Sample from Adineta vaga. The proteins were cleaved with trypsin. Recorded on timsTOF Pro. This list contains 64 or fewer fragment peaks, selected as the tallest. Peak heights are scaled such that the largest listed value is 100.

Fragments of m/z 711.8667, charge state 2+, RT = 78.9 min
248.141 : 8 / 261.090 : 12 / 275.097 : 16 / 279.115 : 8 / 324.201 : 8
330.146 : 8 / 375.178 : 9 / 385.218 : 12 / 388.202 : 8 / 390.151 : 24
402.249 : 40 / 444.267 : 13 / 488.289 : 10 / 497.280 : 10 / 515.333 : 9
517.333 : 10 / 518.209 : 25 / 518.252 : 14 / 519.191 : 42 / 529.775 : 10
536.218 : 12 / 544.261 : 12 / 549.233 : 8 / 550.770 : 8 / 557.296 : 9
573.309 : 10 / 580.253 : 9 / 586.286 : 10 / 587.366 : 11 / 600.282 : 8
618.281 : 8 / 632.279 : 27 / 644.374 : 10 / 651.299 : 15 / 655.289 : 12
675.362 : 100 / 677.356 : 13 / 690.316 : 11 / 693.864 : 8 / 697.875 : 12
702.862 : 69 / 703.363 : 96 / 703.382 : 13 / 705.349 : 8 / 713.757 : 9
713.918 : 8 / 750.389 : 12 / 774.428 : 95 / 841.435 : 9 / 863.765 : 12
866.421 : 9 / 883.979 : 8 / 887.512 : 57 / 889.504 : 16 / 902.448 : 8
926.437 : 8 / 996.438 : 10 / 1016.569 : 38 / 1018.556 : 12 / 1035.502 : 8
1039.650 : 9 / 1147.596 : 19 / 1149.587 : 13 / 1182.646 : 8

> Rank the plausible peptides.
  QFMELVC[Carbamidomethyl]IGLGR (confidence 0.99)

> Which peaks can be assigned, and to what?
a(2): 248.14
int ME: 261.09
int FM: 279.12
y(4)-NH3: 385.22
b(3)-NH3: 390.15
y(4): 402.25
y(8)++: 444.27
y(5): 515.33
b(4)-H2O: 518.21
b(4)-NH3: 519.19
b(4): 536.22
b(5)-NH3: 632.28
y(6): 675.36
precursor-H2O++: 702.86
precursor-NH3++: 703.36
y(7): 774.43
y(8): 887.51
y(9): 1016.57
y(10): 1147.60

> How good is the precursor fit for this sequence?
Calculated m/z 711.8652 implies an error of +2.1 ppm.